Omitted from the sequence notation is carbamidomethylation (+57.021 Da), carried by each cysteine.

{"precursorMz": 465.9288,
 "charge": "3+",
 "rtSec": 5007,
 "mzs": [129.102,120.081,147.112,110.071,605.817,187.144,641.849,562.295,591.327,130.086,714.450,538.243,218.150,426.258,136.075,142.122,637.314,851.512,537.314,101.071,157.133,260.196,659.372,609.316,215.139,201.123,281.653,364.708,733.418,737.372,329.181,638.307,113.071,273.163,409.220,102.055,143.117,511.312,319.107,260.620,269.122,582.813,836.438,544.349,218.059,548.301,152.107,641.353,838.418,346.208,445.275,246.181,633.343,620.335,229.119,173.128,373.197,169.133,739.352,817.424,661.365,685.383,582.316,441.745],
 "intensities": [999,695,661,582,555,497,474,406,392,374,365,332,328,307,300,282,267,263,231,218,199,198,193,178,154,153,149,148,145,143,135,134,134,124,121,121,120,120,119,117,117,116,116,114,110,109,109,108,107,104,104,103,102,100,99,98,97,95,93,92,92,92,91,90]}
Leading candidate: LTCGLHGLVVQAK (confidence 99%)
PTMs: only the fixed ones; Elemental formula: C61H106N18O17S; Theoretical neutral mass: 1394.7704 Da; Precursor mass error: -4.2 ppm; Matched intensity: 49%; Cleavages seen: 11 of 12; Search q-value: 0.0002; Protein: Intermembrane lipid transfer protein VPS13D (VPS13D, Q5THJ4); Taxon: Homo sapiens
Annotation: 101.071: Imm-Q, 110.071: Imm-H, 129.102: y1-H2O, 130.086: y1-NH3, 147.112: y1, 187.144: a2, 201.123: y2-NH3, 215.139: b2, 218.150: y2, 319.107: internal-TCG, 329.181: y3-NH3, 346.208: y3, 426.258: y8 2+, 445.275: y4, 511.312: y10 2+, 544.349: y5, 582.813: y11-NH3 2+, 591.327: y11 2+, 633.343: y12-NH3 2+, 641.849: y12 2+, 714.450: y7, 739.352: b7, 851.512: y8

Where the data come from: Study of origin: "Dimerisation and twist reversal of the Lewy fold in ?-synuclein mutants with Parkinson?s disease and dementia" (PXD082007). The biological source of the sample is Homo sapiens. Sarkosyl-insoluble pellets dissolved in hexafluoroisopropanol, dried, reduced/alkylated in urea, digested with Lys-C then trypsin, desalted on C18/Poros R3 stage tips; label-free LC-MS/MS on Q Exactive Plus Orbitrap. Sample conditions: material: brain; extract: sarkosyl-insoluble fraction; method: label-free LC-MS/MS, Q Exactive Plus. The peptides come from proteins digested with trypsin. Fragmentation = HCD.